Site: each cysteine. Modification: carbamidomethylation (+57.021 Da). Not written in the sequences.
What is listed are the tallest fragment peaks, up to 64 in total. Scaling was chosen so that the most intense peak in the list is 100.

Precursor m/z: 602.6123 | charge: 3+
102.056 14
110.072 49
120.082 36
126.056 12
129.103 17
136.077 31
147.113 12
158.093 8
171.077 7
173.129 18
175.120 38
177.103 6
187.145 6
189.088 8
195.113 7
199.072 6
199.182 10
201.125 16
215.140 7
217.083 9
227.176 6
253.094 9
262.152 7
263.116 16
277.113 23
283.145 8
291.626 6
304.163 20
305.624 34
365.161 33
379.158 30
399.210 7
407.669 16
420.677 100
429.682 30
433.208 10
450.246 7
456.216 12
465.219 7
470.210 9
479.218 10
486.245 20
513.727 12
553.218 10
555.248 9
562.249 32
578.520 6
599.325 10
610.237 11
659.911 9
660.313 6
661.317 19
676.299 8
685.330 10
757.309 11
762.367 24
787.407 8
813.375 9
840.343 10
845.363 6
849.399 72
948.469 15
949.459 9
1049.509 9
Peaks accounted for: 175.12 is y(1) +R; 304.16 is y(2) +E; 433.21 is y(3) +E; 562.25 is y(4) +E; 661.32 is y(5) +V; 762.37 is y(6) +T; 849.40 is y(7) +S; 948.47 is y(8) +V; 1049.51 is y(9) +T; 253.09 is b(2) +HD; 553.22 is b(4) +YH; 277.11 is b(4) 2+; 610.24 is b(5) +G; 305.62 is b(5) 2+; 757.31 is b(6) +F; 379.16 is b(6) 2+; 429.68 is b(7) 2+ +T; 479.22 is b(8) 2+ +V; 158.09 is y(1)-NH3; 840.34 is b(7)-H2O; 420.68 is b(7)-H2O 2+; 470.21 is b(8)-H2O 2+; 513.73 is b(9)-H2O 2+; 171.08 is int(ST-H2O); 173.13 is int(TV-CO); 189.09 is int(ST); 201.13 is int(TV); 102.06 is immonium E; 110.07 is immonium H; 120.08 is immonium F; 136.08 is immonium Y
Assignment: HDYHGFTVSTVEEER - confident, 99%
Molecular formula: C78H112N22O28
Explained intensity: 69%
Precursor neutral mass: 1804.815 Da

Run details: Species of origin: Homo sapiens. Conditions of this sample: method: Q Exactive, LC-MS/MS. Note that fragmentation was by HCD.